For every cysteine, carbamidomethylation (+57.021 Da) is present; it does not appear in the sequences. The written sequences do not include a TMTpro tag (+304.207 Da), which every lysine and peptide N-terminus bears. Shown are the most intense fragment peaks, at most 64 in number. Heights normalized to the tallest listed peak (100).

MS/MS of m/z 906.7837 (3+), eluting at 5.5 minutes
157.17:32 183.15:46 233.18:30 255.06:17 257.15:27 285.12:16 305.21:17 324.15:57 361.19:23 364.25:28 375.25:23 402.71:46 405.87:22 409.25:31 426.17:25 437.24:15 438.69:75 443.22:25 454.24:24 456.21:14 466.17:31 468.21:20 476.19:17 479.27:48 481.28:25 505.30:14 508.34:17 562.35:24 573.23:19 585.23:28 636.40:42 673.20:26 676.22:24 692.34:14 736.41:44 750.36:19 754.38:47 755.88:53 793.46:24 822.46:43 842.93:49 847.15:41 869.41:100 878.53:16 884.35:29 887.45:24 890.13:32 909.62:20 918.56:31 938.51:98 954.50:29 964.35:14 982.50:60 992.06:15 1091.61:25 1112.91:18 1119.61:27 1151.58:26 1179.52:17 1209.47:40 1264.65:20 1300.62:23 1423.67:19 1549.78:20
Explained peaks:
intact tag: 305.21
internal-PEP: 324.15
a1: 364.25
internal-IPEP: 437.24
b2: 479.27
y2-NH3: 562.35
internal-PLCSD: 573.23
y3: 636.40
b5: 754.38
y11++: 755.88
b6: 869.41
y6: 938.51
a7: 954.50
b7: 982.50
y9: 1300.62
Peptide call: SSSTSDIPEPLCSDSSQGQK, probable, 90%
Theoretical neutral mass: 2717.3311 Da; Share of listed intensity explained: 34%; Bonds covered: 8 of 19; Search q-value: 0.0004; Protein match: Ral GTPase-activating protein subunit alpha-2 (RALGAPA2, Q2PPJ7); Position in protein: 764-783; Taxon: Homo sapiens; Residues whose order the peaks leave open: S1-S2, S3-S5, P8-E9, P10-L11, C12-D14, S15-Q17, G18-K20

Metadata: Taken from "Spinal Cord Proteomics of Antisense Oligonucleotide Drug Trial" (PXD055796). This sample is of Homo sapiens origin. Sample conditions: run type: fraction series; material: spinal cord tissue; extract: high-pH reversed-phase peptide fraction; fraction: 54. Enzyme used for proteolysis: trypsin. Acquired on Orbitrap Astral with HCD.